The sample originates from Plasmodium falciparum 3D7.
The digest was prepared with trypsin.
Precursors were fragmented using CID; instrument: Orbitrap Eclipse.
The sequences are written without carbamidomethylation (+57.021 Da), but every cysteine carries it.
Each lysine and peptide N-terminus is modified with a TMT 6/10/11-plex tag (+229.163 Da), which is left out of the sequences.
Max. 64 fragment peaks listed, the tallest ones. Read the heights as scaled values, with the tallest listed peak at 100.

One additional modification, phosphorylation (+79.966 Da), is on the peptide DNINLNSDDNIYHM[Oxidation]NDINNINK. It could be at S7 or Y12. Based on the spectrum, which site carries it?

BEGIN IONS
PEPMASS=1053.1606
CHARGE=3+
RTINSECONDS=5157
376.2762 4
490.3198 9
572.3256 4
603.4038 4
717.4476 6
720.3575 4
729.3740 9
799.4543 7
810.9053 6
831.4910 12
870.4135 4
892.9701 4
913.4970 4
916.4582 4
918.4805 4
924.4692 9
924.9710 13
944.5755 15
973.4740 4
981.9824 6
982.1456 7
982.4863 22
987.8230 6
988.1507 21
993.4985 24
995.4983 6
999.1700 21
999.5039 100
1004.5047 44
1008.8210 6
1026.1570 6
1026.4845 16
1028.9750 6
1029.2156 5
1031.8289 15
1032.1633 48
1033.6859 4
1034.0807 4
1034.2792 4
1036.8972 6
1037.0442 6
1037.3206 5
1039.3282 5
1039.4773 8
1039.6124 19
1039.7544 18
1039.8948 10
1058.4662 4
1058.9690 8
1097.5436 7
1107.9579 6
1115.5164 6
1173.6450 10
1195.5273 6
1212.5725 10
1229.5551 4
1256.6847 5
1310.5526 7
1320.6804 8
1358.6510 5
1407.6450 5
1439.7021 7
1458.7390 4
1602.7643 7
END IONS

Modification at S7 explains y11^2 at 810.9053, y13^2 at 924.4692 and b9 at 1310.5526; modification at Y12 does not. DNINLNS[Phospho]DDNIYHM[Oxidation]NDINNINK, with S7 as the site.

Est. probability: 0.99
Identified fragments: y1 376.2762 | y2 490.3198 | y3 603.4038 | y4 717.4476 | y5 831.4910 | y6 944.5755 | y8 1173.6450 | y9 1320.6804 | y10^2 729.3740 | y11^2 810.9053 | y13^2 924.4692 | y14^2 981.9824 | b3 572.3256 | b5 799.4543 | b6 913.4970 | b8 1195.5273 | b9 1310.5526 | y9-CH4SO 1256.6847 | y14-NH3^2 973.4740 | b8-H3PO4 1097.5436 | b9-H3PO4 1212.5725 | b11-H3PO4 1439.7021 | b12-H3PO4 1602.7643 | b13-H3PO4^2 870.4135 | b16-H3PO4^2 1058.4662 | precursor-CH4SO^3 1031.8289 | y13^2+i 924.9710 | precursor-CH4SO^3+i 1032.1633 | b16-H3PO4^2+i 1058.9690